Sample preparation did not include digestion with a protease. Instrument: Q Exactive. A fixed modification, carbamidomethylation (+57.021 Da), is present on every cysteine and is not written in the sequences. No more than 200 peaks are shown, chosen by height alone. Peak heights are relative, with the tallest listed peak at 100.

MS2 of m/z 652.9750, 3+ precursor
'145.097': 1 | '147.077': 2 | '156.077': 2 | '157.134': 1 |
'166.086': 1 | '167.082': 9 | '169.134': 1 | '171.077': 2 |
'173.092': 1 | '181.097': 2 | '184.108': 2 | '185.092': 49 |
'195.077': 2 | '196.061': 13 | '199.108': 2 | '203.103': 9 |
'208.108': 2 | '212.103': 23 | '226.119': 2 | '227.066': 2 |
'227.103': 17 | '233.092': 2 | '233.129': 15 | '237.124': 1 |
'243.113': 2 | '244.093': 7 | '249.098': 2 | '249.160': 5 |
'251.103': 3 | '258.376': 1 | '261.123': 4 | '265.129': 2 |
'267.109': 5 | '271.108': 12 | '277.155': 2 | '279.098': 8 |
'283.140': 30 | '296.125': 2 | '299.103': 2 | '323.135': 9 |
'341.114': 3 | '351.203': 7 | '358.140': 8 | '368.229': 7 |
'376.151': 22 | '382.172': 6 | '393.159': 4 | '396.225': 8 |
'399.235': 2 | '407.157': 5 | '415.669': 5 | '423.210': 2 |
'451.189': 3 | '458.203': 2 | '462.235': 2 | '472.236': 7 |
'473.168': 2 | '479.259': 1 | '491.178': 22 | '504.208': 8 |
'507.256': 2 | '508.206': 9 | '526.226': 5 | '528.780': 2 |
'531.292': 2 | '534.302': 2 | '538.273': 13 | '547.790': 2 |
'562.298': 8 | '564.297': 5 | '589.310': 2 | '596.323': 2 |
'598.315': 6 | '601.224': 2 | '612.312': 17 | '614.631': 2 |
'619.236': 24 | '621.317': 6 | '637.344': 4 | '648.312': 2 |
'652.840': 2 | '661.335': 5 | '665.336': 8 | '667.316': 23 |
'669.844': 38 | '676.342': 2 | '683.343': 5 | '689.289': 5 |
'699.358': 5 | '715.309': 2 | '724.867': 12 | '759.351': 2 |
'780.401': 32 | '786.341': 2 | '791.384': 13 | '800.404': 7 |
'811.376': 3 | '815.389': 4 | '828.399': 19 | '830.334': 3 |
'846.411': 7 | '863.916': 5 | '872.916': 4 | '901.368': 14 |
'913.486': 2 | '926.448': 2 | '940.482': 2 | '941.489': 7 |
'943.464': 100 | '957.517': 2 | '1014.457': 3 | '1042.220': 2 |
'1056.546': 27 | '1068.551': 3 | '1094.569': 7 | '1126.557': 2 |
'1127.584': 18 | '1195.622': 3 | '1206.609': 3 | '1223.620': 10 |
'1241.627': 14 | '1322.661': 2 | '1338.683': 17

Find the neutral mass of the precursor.
Neutral mass = 3 × (m/z − 1.00728) = 1955.903 Da.

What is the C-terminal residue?
Proline, i.e. P.

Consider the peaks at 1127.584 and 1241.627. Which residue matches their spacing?
Gap of 114.043 observed, consistent with residue mass 114.043 for asparagine (N).

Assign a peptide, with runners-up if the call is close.
DPYDQPNAIYIERHEP (99%)

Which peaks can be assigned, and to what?
184.108  internal PN-CO
185.092  a2
195.077  b2-H2O
212.103  internal PN
226.119  internal QP
227.103  y2-H2O
233.129  internal PY-CO
244.093  internal DQ
249.098  internal HE-H2O
249.160  internal IY-CO
251.103  internal YD-CO
261.123  internal PY
267.109  internal HE
277.155  internal IY
279.098  internal YD
283.140  internal PNA
358.140  b3-H2O
376.151  b3
382.172  y3
396.225  internal PNAI
399.235  internal IER
407.157  internal YDQ
423.210  internal ERH
462.235  internal NAIY
472.236  y7^2
473.168  b4-H2O
491.178  b4
504.208  internal PYDQ
528.780  y8^2
538.273  y4
562.298  internal YIER
564.297  y9^2
601.224  b5-H2O
612.312  y10-H2O^2
614.631  y15^3
619.236  b5
621.317  y10^2
661.335  y11-NH3^2
667.316  y5
669.844  y11^2
715.309  internal PYDQPN
724.867  y12-H2O^2
780.401  y6
791.384  y13^2
830.334  b7
863.916  y14-H2O^2
872.916  y14^2
901.368  b8
943.464  y7
1014.457  b9
1056.546  y8
1127.584  y9
1223.620  y10-H2O
1241.627  y10
1338.683  y11